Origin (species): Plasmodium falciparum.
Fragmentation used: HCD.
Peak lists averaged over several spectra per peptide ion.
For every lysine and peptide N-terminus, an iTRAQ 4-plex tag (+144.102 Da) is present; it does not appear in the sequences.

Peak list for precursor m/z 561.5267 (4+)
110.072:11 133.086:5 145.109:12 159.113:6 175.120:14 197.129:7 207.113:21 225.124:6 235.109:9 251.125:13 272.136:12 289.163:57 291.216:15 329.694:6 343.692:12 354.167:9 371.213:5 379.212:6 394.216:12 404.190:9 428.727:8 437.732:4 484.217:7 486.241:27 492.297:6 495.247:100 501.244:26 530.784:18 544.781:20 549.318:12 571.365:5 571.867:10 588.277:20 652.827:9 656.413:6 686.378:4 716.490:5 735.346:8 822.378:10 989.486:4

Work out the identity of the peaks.
110.072 imm H; 145.109 tag ion; 175.120 y1; 207.113 int FS-CO; 235.109 int FS; 251.125 y4 2+; 272.136 y2-NH3; 289.163 y2; 343.692 b5 2+; 379.212 b2; 394.216 b6 2+; 404.190 y3; 428.727 b7-H2O 2+; 437.732 b7 2+; 484.217 y4-NH3; 486.241 b8-H2O 2+; 492.297 b3; 495.247 b8 2+; 501.244 y4; 544.781 b9 2+; 549.318 b4; 588.277 y5; 652.827 b11-H2O 2+; 686.378 b5; 735.346 y6; 822.378 y7; 989.486 b8

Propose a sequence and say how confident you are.
SFIGHTSDVFSVSFSPDNR
How sure: 0.99
Alternatives: -

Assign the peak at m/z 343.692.
Peak m/z 343.692 -> b5 2+: the first 5 residues (SFIGH), charge 2+.